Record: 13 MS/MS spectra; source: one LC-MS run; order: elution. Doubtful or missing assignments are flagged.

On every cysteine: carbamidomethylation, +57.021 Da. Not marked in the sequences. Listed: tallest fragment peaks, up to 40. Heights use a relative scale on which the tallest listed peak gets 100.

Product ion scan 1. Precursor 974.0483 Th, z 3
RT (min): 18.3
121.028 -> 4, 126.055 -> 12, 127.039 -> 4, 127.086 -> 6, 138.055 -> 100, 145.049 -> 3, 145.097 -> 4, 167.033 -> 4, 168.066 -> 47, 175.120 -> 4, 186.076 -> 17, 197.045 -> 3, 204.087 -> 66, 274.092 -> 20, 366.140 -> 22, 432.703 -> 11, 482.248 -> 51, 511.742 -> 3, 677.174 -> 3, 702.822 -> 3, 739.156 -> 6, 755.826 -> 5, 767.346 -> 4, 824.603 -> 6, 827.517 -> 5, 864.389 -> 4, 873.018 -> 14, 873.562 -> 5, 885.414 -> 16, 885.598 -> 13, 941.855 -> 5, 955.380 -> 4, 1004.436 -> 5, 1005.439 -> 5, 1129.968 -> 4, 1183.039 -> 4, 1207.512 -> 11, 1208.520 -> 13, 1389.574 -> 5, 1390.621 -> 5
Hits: no confident match

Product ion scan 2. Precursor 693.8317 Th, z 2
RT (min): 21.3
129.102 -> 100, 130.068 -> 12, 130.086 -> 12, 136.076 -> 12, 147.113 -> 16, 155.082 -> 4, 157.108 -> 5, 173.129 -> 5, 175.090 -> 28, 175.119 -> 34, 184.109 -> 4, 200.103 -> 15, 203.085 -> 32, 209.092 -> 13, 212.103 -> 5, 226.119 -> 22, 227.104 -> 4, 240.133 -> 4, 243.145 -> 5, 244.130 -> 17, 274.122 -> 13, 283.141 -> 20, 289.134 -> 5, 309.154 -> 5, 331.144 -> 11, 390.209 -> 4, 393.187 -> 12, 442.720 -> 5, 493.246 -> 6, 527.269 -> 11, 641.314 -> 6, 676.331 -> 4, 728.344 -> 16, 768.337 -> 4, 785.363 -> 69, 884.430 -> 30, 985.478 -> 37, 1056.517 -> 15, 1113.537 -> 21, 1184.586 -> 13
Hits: not identified

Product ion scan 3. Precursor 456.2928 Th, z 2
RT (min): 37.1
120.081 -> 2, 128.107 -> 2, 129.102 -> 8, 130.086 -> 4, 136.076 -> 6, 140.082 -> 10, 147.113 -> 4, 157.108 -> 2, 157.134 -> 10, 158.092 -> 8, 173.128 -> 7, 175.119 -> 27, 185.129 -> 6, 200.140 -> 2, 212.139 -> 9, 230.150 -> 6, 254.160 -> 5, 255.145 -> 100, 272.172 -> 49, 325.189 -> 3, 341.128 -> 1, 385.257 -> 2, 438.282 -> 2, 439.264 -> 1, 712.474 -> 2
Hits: no peptide assigned

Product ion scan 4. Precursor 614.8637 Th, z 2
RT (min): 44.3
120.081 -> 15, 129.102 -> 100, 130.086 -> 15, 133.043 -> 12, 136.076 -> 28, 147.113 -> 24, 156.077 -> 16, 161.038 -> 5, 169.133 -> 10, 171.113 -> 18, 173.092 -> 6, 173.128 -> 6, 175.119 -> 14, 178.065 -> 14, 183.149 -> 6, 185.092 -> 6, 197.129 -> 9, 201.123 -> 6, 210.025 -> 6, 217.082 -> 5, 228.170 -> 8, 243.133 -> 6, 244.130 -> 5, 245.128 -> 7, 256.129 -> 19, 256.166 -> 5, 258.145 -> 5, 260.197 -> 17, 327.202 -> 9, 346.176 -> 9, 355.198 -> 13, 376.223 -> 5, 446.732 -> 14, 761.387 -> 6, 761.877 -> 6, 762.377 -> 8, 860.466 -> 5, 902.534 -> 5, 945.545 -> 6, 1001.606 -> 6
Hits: unassigned

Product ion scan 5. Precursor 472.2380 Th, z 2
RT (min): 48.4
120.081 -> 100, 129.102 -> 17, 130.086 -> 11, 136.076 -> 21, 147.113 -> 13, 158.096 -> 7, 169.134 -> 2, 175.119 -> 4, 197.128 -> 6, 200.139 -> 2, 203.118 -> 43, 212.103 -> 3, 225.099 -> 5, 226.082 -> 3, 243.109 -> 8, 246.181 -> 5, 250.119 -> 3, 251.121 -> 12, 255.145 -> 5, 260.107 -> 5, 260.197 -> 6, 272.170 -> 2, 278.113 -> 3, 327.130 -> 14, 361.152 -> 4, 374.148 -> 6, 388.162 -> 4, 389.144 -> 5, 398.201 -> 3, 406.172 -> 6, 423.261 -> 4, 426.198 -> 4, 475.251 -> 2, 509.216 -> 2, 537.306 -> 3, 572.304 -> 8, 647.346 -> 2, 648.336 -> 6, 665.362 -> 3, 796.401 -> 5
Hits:
1. FMQNYLK [99%]
Modified residues: none
Theoretical neutral mass: 942.4633 Da
Mass error: -2.0 ppm
Explained intensity: 63%
Bond coverage: 6 of 6
Protein: Lipoprotein, putative (TDE_0993, Q73P07)
Assigned peaks: y1+ 147.113, y2+ 260.197, y3+ 423.261, y4+ 537.306, y5+ 665.362, y6+ 796.401, y1-H2O+ 129.102, y1-NH3+ 130.086, y5-NH3+ 648.336, a2+ 251.121, int(QN) 243.109, int(NY-CO) 250.119, int(MQ) 260.107, int(NY) 278.113, int(MQN) 374.148, int(QNY) 406.172, Imm-F 120.081, Imm-Y 136.076

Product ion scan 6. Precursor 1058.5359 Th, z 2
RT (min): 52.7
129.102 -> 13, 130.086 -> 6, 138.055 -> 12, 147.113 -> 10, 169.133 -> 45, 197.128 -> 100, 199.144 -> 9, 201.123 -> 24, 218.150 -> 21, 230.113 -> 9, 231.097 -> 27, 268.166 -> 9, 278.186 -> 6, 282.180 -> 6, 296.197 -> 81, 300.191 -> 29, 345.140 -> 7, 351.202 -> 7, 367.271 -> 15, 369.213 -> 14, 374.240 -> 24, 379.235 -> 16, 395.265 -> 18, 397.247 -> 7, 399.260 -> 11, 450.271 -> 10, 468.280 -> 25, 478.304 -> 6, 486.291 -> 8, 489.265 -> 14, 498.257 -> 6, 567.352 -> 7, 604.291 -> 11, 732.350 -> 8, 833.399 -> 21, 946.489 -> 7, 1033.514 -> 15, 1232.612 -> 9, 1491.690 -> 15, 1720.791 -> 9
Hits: unknown

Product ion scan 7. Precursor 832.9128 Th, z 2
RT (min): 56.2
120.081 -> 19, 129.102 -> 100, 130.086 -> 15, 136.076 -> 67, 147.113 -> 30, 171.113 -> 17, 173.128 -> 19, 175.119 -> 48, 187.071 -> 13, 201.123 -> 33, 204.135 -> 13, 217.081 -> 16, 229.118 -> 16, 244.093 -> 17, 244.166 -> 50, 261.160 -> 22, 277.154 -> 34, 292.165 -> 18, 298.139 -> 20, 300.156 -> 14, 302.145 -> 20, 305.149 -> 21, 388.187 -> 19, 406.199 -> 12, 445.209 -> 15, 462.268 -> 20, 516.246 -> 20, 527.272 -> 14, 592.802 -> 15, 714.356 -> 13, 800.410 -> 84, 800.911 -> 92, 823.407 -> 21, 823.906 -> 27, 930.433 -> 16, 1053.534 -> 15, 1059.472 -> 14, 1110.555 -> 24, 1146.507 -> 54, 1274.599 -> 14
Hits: not identified

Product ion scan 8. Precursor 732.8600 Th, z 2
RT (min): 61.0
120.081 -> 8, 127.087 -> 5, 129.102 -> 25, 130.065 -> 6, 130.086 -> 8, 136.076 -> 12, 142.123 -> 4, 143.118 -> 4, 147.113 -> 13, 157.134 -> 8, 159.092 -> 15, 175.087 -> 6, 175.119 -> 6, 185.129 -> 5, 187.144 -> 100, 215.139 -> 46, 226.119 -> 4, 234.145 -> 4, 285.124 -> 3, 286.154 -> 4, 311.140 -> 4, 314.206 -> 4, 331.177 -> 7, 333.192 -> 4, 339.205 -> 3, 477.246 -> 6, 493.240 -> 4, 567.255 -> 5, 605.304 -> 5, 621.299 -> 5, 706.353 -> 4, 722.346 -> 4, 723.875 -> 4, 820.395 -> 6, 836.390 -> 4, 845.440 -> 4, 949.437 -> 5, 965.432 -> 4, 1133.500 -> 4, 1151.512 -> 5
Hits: not identified

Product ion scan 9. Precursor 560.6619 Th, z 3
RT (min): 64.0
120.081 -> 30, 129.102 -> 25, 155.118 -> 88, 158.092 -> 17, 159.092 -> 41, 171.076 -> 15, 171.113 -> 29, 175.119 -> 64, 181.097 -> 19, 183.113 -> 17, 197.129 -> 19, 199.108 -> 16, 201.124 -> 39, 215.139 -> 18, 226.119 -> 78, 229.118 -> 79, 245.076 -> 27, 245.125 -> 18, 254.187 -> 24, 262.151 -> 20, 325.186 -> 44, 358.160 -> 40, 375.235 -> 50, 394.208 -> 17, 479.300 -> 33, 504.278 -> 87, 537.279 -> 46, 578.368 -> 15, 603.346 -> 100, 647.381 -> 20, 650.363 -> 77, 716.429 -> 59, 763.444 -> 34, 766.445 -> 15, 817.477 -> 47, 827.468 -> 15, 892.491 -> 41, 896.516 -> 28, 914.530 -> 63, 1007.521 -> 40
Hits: unknown

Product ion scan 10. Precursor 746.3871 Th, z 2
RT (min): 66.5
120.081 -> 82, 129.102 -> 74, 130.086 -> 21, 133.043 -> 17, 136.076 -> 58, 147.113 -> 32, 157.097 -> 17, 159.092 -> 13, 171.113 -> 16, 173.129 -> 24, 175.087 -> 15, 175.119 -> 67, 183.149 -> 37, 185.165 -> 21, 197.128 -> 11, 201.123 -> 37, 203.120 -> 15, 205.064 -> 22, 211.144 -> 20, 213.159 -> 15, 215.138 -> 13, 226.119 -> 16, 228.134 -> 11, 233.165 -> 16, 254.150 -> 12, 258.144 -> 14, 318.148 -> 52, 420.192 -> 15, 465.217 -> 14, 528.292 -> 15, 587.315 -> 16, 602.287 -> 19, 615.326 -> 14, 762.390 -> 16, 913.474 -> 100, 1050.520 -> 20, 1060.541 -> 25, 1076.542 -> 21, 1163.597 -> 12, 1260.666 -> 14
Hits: unknown

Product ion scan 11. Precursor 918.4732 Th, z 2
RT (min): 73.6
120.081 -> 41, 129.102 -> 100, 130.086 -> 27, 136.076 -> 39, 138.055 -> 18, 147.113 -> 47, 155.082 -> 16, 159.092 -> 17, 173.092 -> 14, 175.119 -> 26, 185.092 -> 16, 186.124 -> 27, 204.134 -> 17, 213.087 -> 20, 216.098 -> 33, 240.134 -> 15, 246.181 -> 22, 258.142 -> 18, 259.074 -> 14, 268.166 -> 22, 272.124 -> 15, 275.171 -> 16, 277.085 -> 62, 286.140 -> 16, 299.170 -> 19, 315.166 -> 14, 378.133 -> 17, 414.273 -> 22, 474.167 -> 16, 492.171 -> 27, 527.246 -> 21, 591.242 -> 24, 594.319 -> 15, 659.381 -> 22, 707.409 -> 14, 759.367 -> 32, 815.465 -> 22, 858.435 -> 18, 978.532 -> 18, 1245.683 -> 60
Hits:
1. M[+15.9949]ETNVPGIYGVGDVIQK [85%]
Modified residues: oxidation on M1
Theoretical neutral mass: 1834.9135 Da
Mass error: +10.0 ppm
Explained intensity: 66%
Bond coverage: 9 of 16
Assigned peaks: y1+ 147.113, y2+ 275.171, y6+ 659.381, y8+ 815.465, y9+ 978.532, y12+ 1245.683, b2+ 277.085, b3+ 378.133, b4+ 492.171, b5+ 591.242, y1-H2O+ 129.102, y1-NH3+ 130.086, y2-NH3+ 258.142, b2-CH4SO+ 213.087, b2-H2O+ 259.074, b4-H2O+ 474.167, b5-CH4SO+ 527.246, int(PG) 155.082, int(TN) 216.098, int(PGI) 268.166, int(VGD) 272.124, int(TNV) 315.166, Imm-Y 136.076

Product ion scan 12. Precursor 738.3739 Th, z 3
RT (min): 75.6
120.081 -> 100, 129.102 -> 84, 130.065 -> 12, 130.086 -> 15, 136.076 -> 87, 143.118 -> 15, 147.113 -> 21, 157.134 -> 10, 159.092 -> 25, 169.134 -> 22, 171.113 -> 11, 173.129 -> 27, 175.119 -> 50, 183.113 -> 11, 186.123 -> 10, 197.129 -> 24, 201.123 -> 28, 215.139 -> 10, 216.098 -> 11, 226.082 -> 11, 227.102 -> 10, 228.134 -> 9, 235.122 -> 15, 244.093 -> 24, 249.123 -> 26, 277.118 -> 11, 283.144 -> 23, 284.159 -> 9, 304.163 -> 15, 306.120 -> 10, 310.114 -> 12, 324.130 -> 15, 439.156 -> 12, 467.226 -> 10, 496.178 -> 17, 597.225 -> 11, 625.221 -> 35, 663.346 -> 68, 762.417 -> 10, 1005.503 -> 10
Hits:
1. GKIYFEDELINEVPVYER [90%]
Modified residues: none
Theoretical neutral mass: 2212.1052 Da
Mass error: -2.4 ppm
Explained intensity: 38%
Bond coverage: 7 of 17
Protein: FeS assembly ATPase SufC (sufC, Q73PX9)
Assigned peaks: y1+ 175.119, y2+ 304.163, y3+ 467.226, y5+ 663.346, y6+ 762.417, y8+ 1005.503, b2+ 186.123, Imm-F 120.081, Imm-Y 136.076

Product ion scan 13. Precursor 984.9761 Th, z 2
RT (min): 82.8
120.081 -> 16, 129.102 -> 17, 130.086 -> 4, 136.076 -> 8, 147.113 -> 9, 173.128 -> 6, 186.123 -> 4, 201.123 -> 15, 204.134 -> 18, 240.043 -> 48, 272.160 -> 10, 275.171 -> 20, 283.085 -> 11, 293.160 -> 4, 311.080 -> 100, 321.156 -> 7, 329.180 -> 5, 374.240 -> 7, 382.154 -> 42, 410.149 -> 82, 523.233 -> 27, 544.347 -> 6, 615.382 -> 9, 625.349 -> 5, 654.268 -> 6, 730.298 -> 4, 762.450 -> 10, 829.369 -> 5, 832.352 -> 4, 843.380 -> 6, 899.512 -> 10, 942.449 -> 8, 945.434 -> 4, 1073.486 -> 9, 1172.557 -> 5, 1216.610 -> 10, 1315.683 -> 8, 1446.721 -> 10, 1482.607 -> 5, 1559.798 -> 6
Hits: none found

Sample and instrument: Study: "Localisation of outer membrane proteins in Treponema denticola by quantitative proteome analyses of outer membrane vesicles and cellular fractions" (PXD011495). Origin (species): Treponema denticola ATCC 35405. Cleaved with trypsin. Instrument used: Q Exactive.